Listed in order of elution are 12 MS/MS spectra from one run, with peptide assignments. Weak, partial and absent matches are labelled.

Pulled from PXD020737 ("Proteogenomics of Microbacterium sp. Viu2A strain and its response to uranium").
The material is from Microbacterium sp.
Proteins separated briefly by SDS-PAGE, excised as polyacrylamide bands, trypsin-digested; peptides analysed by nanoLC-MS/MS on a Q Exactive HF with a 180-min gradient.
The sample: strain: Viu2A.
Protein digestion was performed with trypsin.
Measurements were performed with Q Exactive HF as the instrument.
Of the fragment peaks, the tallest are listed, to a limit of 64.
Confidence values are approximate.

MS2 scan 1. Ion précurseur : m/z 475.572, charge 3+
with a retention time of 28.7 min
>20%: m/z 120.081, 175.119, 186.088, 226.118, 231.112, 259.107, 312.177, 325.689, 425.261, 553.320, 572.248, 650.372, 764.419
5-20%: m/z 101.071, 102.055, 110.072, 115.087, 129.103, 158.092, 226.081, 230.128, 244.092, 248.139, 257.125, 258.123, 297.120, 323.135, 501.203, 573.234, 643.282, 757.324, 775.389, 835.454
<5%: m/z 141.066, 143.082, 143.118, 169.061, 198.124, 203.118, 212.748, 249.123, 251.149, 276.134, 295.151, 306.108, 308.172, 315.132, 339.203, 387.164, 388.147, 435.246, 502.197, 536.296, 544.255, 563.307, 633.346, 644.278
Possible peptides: {"QFENAANPQIHR": 0.99}
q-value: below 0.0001; Residues whose order the peaks leave open: Q1-F2, E3-A5
Peaks accounted for: 101.071 a1, 102.055 Imm-E, 110.072 Imm-H, 115.087 internal AA-CO, 120.081 Imm-F, 143.082 internal AA, 158.092 y1-NH3, 175.119 y1, 186.088 internal NA, 198.124 internal PQ-CO, 226.081 internal EN-H2O, 226.118 internal PQ, 244.092 internal EN, 248.139 a2, 251.149 internal IH, 257.125 internal NAA, 258.123 b2-H2O, 259.107 b2-NH3, 276.134 b2, 295.151 y2-NH3, 297.120 internal ENA-H2O, 312.177 y2, 315.132 internal ENA, 325.689 y5++, 339.203 internal PQI, 387.164 b3-H2O, 388.147 b3-NH3, 425.261 y3, 502.197 b4-NH3, 536.296 y4-NH3, 553.320 y4, 572.248 b5-H2O, 573.234 b5-NH3, 633.346 y5-NH3, 643.282 b6-H2O, 650.372 y5, 757.324 b7-H2O, 764.419 y6, 835.454 y7

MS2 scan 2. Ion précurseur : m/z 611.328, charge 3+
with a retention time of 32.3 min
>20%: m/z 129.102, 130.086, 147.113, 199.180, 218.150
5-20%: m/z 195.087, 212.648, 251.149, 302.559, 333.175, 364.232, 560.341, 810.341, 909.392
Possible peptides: {"ILHGELNSGDHVKVDAK": 0.90}
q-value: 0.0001; Residues whose order the peaks leave open: I1-H3, G4-V12, K13-V14
Peaks accounted for: 129.102 y1-H2O, 130.086 y1-NH3, 147.113 y1, 195.087 internal HG, 199.180 a2, 218.150 y2, 251.149 internal LH, 333.175 y3, 364.232 b3, 560.341 y5

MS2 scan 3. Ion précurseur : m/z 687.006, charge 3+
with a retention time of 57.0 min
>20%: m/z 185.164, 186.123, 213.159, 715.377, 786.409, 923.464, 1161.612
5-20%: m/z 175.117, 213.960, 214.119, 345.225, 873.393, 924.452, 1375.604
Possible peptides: {"LVTSANVSC[Carbamidomethyl]GFHAGSPEGIR": 0.90}
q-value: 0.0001; Residues whose order the peaks leave open: L1-V2, S4-F11, G14-E17, G18-I19
Peaks accounted for: 175.117 y1, 185.164 a2, 186.123 internal NV-CO, 213.159 b2, 214.119 internal NV, 345.225 y3, 715.377 y7, 786.409 y8, 873.393 y17++, 923.464 y9

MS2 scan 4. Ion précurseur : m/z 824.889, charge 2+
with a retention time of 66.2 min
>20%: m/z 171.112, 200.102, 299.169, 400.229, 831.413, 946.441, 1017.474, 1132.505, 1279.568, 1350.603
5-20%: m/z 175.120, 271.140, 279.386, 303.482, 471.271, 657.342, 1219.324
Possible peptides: {"VAQAFDADSSWAPQR": 0.99}
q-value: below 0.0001; Residues whose order the peaks leave open: V1-A2, P13-Q14
Peaks accounted for: 171.112 b2, 175.120 y1, 200.102 internal AQ, 271.140 internal AQA, 299.169 b3, 400.229 y3, 471.271 y4, 657.342 y5, 831.413 y7, 946.441 y8, 1017.474 y9, 1132.505 y10, 1279.568 y11, 1350.603 y12

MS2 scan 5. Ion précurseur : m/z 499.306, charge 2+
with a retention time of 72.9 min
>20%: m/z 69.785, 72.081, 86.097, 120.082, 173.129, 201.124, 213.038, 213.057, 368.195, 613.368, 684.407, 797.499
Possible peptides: {"SLLAPEVLR": 0.90}
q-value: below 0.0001; Residues whose order the peaks leave open: S1-L2, P5-R9
Peaks accounted for: 72.081 Imm-V, 86.097 Imm-L/I, 173.129 a2, 201.124 b2, 613.368 y5, 684.407 y6, 797.499 y7

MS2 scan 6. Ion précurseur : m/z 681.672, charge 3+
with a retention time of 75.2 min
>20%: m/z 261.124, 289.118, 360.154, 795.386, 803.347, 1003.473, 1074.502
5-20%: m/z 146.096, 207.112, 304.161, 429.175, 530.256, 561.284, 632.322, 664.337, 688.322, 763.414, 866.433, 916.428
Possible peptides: {"ALDGHAVVLDDAAYADAVEK": 0.90}
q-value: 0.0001; Residues whose order the peaks leave open: A1-V7, L9-A12, D16-K20
Peaks accounted for: 561.284 y5, 632.322 y6, 664.337 b7, 763.414 b8, 795.386 y7, 866.433 y8

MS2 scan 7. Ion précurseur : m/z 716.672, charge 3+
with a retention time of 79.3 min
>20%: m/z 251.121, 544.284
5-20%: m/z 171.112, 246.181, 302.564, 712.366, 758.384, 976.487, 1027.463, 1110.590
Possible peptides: {"AVGVDTGGC[Carbamidomethyl]NIQFAVDPTNGR": 0.60, "something else": 0.40}
Peaks accounted for: 171.112 b2, 544.284 y5, 758.384 y7, 976.487 y9, 1027.463 b11-NH3

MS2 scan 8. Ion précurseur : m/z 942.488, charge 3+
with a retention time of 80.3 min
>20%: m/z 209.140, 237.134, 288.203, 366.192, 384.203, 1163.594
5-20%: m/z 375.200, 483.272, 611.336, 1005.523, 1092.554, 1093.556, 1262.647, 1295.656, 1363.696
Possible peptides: {"HVFVQLVDDSKGHTVASASTLETDLR": 0.90}
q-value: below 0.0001; Residues whose order the peaks leave open: H1-V2, L6-H13, A18-D24, L25-R26
Peaks accounted for: 209.140 a2, 237.134 b2, 288.203 y2, 366.192 b3-H2O, 375.200 internal FVQ, 384.203 b3, 483.272 b4, 611.336 b5, 1005.523 y9, 1092.554 y10, 1093.556 y10 isotope, 1163.594 y11, 1262.647 y12, 1363.696 y13

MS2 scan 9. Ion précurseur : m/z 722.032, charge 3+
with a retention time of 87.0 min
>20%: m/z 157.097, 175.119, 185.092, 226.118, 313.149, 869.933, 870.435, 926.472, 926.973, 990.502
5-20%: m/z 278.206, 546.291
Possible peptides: {"SPQLDEQWHLLRDEIER": 0.90}
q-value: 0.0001; Residues whose order the peaks leave open: S1-P2, D5-D13, E14-E16
Peaks accounted for: 157.097 a2, 175.119 y1, 185.092 b2, 226.118 internal PQ, 313.149 b3, 546.291 y4, 869.933 y13++, 870.435 y13++ isotope, 926.472 y14++, 990.502 y15++

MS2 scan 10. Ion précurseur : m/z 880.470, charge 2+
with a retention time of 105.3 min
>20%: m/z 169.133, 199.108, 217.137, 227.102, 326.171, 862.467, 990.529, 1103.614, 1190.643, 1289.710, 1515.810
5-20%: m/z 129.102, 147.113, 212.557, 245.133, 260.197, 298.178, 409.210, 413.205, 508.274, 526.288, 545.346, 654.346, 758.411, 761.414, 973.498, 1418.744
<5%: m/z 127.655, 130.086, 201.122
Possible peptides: {"IMPEVSLQTSEWVLK": 0.99}
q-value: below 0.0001; Residues whose order the peaks leave open: I1-M2, S10-E11, W12-V13
Peaks accounted for: 129.102 y1-H2O, 130.086 y1-NH3, 147.113 y1, 199.108 internal PE-CO, 201.122 internal SL, 217.137 a2, 227.102 internal PE, 245.133 b2, 260.197 y2, 326.171 internal PEV, 413.205 internal PEVS, 526.288 internal PEVSL, 545.346 y4, 654.346 internal PEVSLQ, 758.411 y13++, 761.414 y6, 862.467 y7, 973.498 y8-NH3, 990.529 y8, 1103.614 y9, 1190.643 y10, 1289.710 y11, 1418.744 y12, 1515.810 y13

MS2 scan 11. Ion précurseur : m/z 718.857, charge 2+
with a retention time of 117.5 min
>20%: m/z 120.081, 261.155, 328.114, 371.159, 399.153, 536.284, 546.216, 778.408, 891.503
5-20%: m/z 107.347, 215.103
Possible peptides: {"[Gln->pyro-Glu]-QTDAFILEFQGGK": 0.99}
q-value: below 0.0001; Residues whose order the peaks leave open: Q1-D3, L7-E8, F9-Q10, G11-K13
Peaks accounted for: 120.081 Imm-F, 261.155 y3, 328.114 b3, 371.159 a4, 399.153 b4, 536.284 y5, 546.216 b5, 778.408 y7, 891.503 y8

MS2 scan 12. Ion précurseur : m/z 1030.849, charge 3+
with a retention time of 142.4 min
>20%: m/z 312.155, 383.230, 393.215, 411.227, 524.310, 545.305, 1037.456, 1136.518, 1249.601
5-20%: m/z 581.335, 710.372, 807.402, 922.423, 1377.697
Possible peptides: {"[Gln->pyro-Glu]-QVTVLGEIFGKQDEADKLVDDFDAAVER": 0.90}
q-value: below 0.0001; Residues whose order the peaks leave open: Q1-T3, I8-D16, F22-D23, A24-R28
Peaks accounted for: 312.155 b3, 383.230 a4, 393.215 b4-H2O, 411.227 b4, 524.310 b5, 545.305 y5, 581.335 b6, 710.372 b7, 807.402 y7, 922.423 y8, 1037.456 y9, 1136.518 y10, 1249.601 y11, 1377.697 y12